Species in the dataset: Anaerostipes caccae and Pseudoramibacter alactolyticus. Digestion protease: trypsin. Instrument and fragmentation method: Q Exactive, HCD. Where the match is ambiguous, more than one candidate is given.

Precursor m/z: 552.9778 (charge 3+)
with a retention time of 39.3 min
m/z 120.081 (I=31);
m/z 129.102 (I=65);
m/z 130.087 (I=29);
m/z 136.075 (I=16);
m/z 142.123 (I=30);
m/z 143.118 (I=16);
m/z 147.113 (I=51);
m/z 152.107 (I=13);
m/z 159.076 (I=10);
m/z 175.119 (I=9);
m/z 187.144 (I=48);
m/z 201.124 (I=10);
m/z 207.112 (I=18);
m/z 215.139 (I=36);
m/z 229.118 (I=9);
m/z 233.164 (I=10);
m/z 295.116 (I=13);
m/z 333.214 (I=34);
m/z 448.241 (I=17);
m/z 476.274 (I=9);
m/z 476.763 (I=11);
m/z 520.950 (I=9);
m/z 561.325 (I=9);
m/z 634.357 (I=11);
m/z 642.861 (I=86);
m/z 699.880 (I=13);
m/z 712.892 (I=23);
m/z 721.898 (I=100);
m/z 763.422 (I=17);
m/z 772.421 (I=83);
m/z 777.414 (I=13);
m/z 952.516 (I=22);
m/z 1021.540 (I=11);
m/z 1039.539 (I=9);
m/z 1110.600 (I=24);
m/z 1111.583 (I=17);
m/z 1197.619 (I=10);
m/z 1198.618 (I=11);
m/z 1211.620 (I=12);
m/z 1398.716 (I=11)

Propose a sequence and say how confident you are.
LTGTPLDREIIDSVK
Confidence in the match: confident
Competing matches: none found

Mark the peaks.
129.102 (y1-18), 130.087 (y1-17), 147.113 (y1), 159.076 (int(TG)), 187.144 (a2), 201.124 (int(LD-28)), 215.139 (b2), 229.118 (int(LD)), 333.214 (y3), 448.241 (y4), 561.325 (y5), 642.861 (y11^2), 712.892 (y13-18^2), 721.898 (y13^2), 763.422 (y14-18^2), 772.421 (y14^2)

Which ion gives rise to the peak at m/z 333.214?
The signal at m/z 333.214 corresponds to y3, namely the last 3 residues (SVK), charge 1+.

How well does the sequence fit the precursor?
Calculated m/z 552.9771 implies an error of +1.3 ppm.